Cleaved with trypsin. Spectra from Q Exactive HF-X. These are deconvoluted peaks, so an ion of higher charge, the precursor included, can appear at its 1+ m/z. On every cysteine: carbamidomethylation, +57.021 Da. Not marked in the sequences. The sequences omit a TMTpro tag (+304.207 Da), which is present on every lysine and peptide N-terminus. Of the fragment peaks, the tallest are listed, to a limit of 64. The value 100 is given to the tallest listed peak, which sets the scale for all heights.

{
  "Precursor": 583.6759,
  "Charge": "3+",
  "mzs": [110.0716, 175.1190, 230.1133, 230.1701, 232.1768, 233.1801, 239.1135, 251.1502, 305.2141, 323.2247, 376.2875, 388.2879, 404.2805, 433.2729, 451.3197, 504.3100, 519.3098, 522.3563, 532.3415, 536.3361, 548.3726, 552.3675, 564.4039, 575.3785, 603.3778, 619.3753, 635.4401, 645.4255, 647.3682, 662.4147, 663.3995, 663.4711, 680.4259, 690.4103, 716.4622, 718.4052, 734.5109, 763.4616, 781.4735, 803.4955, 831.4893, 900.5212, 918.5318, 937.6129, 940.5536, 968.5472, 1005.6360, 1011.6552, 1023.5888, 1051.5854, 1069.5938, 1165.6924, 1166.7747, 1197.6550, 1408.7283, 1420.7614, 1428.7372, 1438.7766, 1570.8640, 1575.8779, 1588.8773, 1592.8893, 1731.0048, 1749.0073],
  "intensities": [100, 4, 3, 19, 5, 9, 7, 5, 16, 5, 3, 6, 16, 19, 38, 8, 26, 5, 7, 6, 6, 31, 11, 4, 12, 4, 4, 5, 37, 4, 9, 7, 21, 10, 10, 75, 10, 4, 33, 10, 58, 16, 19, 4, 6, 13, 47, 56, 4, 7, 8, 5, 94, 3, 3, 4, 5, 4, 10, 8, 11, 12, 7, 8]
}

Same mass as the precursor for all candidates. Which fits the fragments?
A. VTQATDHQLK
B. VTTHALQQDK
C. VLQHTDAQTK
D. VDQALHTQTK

D, which is VDQALHTQTK.

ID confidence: 0.99
Ion assignments: imm(H) 110.07, internal-TQ 230.11, internal-HT 239.11, internal-LH 251.15, tag ion 305.21, a1 376.29, b1 404.28, y1 451.32, b2 519.31, y2 552.37, a3 619.38, b3 647.37, y3-H2O 662.41, y3-NH3 663.40, y3 680.43, a4 690.41, b4 718.41, y4-H2O 763.46, y4 781.47, a5 803.50, b5 831.49, y5-H2O 900.52, y5 918.53, a6 940.55, b6 968.55, b7-H2O 1051.59, b7 1069.59, b8 1197.66, p 1749.01